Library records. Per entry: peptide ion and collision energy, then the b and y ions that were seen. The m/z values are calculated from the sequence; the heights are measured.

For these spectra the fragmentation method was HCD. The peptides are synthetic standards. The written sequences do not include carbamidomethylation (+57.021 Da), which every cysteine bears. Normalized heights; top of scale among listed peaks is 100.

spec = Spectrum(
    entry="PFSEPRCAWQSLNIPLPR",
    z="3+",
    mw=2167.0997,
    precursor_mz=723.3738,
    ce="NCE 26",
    mass_to_charge=[175.119,241.658,245.128,272.172,332.160,385.256,461.203,473.216,482.309,519.309,566.256,595.393,612.348,630.285,673.801,709.436,730.343,787.364,805.933,822.520,843.906,854.459,892.433,909.552,918.981,945.425,948.975,962.497,1036.031,1037.610,1131.504,1223.690,1259.563,1346.595,1459.679,1573.722,1686.806],
    int=[2,6,28,8,9,3,12,3,95,3,11,16,1,32,28,53,9,44,1,15,25,52,2,42,10,8,2,100,37,11,11,1,6,2,2,2,1],
    label=["y1","y4++","b2","y2","b3","y3","b4","b8++","y4","y9++","b9++","y5","y10++","b10++","b11++","y6","b12++","b13++","y13++","y7","b14++","y14++","b15++","y8","y15++","b8","b16++","y16++","y17++","y9","b9","y10","b10","b11","b12","b13","b14"]
)

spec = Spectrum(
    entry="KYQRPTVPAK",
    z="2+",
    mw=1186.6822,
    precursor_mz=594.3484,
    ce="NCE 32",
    mass_to_charge=[147.113,218.150,315.203,437.251,485.777,521.296,530.301,576.325,612.372,768.473,774.426,873.494,896.531,1041.584,1059.595],
    int=[39,10,100,10,16,16,23,10,3,6,3,87,23,29,29],
    label=["y1","y2","y3","b7++","b8++","b9++","y9++","b4","y6","y7","b6","b7","y8","b9","y9"]
)

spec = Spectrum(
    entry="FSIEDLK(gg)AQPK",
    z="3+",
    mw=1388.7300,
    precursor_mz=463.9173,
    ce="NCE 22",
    mass_to_charge=[147.113,235.108,244.166,343.203,348.192,372.224,399.745,443.261,457.259,474.245,477.234,509.764,521.780,573.793,578.322,592.261,621.838,685.399,705.345,798.483,913.510,947.483,1018.520,1042.553],
    int=[3,40,50,27,2,10,37,74,13,6,6,1,30,3,100,20,97,19,9,3,13,1,1,8],
    label=["y1","b2","y2","y5++","b3","y3","y6++","y4","y7++","b7++","b4","b8++","y8++","b9++","y9++","b5","y10++","y5","b6","y6","y7","b7","b8","y8"]
)

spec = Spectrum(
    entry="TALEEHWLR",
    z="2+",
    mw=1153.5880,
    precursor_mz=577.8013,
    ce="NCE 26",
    mass_to_charge=[173.092,175.119,286.176,288.203,415.219,435.217,474.282,491.759,527.277,611.341,740.384,869.426,980.484,982.510],
    int=[37,20,14,4,8,7,17,100,30,32,32,49,8,35],
    label=["b2","y1","b3","y2","b4","y6++","y3","y7++","y8++","y4","y5","y6","b8","y7"]
)

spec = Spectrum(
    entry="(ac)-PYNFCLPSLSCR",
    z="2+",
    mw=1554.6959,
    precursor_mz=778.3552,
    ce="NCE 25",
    mass_to_charge=[175.119,303.134,335.150,417.177,422.182,564.245,622.298,627.292,719.350,724.276,832.435,837.360,992.465,1139.534,1253.577],
    int=[4,15,4,34,18,45,4,3,100,10,27,4,43,13,6],
    label=["y1","b2","y2","b3","y3","b4","y5","y10++","y6","b5","y7","b6","y8","y9","y10"]
)

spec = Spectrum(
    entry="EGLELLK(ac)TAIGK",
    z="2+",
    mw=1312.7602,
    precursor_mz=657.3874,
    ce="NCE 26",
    mass_to_charge=[147.113,187.071,204.134,300.155,317.218,386.750,388.255,413.239,429.198,443.292,489.303,507.813,542.282,564.355,655.366,659.409,772.493,825.472,885.577,926.519,997.556,1014.619,1110.641,1127.703,1167.662,1184.725],
    int=[5,17,60,18,21,3,18,4,18,9,44,6,14,8,9,83,100,6,68,3,7,42,7,3,1,2],
    label=["y1","b2","y2","b3","y3","y7++","y4","b7++","b4","y8++","y5","y9++","b5","y10++","b6","y6","y7","b7","y8","b8","b9","y9","b10","y10","b11","y11"]
)

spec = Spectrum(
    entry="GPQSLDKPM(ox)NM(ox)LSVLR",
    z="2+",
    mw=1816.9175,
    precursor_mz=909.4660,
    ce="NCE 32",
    mass_to_charge=[155.081,175.119,283.140,288.203,370.172,387.271,474.303,483.256,546.781,587.388,598.283,610.828,668.342,724.884,726.378,734.423,768.400,823.431,832.429,848.466,995.501,1092.554,1220.649,1335.676,1448.760,1535.792,1643.813,1663.851],
    int=[35,42,44,21,60,14,23,30,7,16,72,26,5,9,51,5,14,9,9,12,5,100,23,23,7,9,5,5],
    label=["b2","y1","b3","y2","b4","y3","y4","b5","y9++","y5","b6","y10++","y11++","y12++","b7","y6","y13++","b8","y14++","y7","y8","y9","y10","y11","y12","y13","b15","y14"]
)

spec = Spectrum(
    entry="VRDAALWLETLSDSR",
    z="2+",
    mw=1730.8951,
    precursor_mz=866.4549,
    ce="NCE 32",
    mass_to_charge=[175.119,262.151,371.204,678.342,807.384,920.468,1054.568,1106.548,1470.759],
    int=[8,100,15,23,15,8,15,15,46],
    label=["y1","y2","b3","y6","y7","y8","b9","y9","b13"]
)

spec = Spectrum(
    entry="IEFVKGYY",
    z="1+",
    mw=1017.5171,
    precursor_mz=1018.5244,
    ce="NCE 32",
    mass_to_charge=[243.134,345.145,390.202,489.271,530.261,617.366,629.329,674.387,776.398,837.451,905.440],
    int=[95,4,100,12,62,3,9,27,7,12,1],
    label=["b2","y2","b3","b4","y4","b5","y5","b6","y6","b7","y7"]
)

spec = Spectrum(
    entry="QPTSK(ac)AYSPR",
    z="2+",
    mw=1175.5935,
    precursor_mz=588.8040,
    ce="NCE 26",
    mass_to_charge=[175.119,272.172,359.204,382.208,414.198,425.725,476.248,522.267,524.775,593.304,763.410,850.442,951.489,1048.542],
    int=[4,28,59,7,10,12,13,54,12,100,27,17,29,3],
    label=["y1","y2","y3","y6++","b4","y7++","y8++","y4","y9++","y5","y6","y7","y8","y9"]
)